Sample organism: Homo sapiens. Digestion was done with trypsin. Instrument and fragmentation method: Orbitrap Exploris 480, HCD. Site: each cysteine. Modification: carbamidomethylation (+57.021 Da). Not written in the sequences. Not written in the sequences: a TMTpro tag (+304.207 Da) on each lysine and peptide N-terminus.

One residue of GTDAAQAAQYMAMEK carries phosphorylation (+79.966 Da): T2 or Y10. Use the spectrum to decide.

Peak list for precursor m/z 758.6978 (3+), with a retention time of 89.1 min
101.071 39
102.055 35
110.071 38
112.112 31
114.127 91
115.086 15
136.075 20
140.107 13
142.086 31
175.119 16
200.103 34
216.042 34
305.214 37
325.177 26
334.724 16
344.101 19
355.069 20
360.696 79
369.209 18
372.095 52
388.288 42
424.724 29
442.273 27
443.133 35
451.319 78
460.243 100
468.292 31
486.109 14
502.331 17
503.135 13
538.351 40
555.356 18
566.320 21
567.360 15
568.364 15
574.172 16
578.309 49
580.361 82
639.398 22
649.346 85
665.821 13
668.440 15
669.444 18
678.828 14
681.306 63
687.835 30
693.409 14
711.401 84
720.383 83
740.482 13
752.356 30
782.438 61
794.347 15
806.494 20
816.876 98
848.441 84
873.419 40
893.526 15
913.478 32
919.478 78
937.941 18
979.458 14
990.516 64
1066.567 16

The observation of b4 at 649.346, b5 at 720.383 and b6 at 848.441 is consistent with Y10 and inconsistent with T2. The site is Y10: GTDAAQAAQY(ph)MAMEK.

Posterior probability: 99%
Fragment annotation:
mz,ion
649.346,b4
848.441,b6
711.401,y3
720.383,b5
580.361,y2
451.319,y1
919.478,b7
990.516,b8
782.438,y4
578.309,b3
101.071,Q immonium
305.214,intact tag
102.055,E immonium
443.133,int(AQY(ph))
216.042,Y(ph) immonium
913.478,y5
136.075,Y immonium
574.172,int(AQY(ph)M)
503.135,int(QY(ph)M)